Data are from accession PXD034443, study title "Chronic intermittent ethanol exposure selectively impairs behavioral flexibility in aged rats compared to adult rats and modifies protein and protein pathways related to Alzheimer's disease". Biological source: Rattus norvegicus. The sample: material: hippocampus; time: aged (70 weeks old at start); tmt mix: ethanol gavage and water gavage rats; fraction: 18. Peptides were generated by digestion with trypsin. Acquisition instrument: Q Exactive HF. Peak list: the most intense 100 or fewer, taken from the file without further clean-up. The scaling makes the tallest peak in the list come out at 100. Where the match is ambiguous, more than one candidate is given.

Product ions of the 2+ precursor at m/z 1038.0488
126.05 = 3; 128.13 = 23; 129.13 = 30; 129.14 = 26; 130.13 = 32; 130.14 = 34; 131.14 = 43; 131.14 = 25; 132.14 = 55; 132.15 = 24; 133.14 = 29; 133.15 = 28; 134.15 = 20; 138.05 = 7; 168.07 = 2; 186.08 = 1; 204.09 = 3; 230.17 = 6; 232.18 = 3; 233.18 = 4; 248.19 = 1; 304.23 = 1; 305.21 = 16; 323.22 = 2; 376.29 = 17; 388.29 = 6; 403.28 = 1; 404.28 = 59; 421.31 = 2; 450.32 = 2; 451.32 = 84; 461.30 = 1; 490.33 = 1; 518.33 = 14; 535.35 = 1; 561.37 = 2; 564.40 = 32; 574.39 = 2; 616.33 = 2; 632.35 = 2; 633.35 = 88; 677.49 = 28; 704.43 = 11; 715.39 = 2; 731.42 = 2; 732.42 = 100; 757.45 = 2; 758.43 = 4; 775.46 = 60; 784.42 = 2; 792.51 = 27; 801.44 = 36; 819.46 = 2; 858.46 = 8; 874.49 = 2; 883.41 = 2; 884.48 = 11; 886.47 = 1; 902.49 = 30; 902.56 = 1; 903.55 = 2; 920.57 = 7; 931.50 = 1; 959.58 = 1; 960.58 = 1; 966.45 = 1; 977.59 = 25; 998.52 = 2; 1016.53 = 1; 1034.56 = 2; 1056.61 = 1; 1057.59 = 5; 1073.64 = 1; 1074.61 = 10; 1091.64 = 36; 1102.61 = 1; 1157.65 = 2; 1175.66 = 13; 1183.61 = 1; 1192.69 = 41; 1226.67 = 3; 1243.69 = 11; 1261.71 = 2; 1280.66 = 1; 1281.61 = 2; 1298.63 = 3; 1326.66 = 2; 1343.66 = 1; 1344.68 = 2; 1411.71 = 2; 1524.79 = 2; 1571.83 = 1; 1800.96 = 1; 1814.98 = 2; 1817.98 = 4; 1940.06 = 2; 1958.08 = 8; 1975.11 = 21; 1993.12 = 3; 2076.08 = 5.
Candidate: [TMTpro]-VNDVC[Trioxidation]TNGQDLIK[TMTpro]
Confidence: 0.90
Chemical formula: C74[13C]14H149N19[15N]4O31S
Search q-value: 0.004
Fragment matches:
- b4, 732.42
- b3, 633.35
- y1, 451.32
- b1, 404.28
- tag reporter, 132.14
- tag reporter, 131.14
- y8, 1192.69
- y7, 1091.64
- tag reporter, 130.14
- y2, 564.40
- tag reporter, 130.13
- tag reporter, 129.13
- tag reporter, 133.14
- tag reporter, 133.15
- y3, 677.49
- y4, 792.51
- tag reporter, 129.14
- y6, 977.59
- tag reporter, 131.14
- tag reporter, 132.15
- tag reporter, 128.13
- tag reporter, 134.15
- a1, 376.29
- whole tag, 305.21
- b2, 518.33
- y8-NH3, 1175.66
- a4, 704.43
- y7-NH3, 1074.61
- y5, 920.57
- y5-NH3, 903.55
- b4-NH3, 715.39
- b5, 883.41
- y9-NH3, 1326.66
- b3-NH3, 616.33
- y6-NH3, 960.58
- b6-H2O, 966.45
- y5-H2O, 902.56
- a2, 490.33
- y6-H2O, 959.58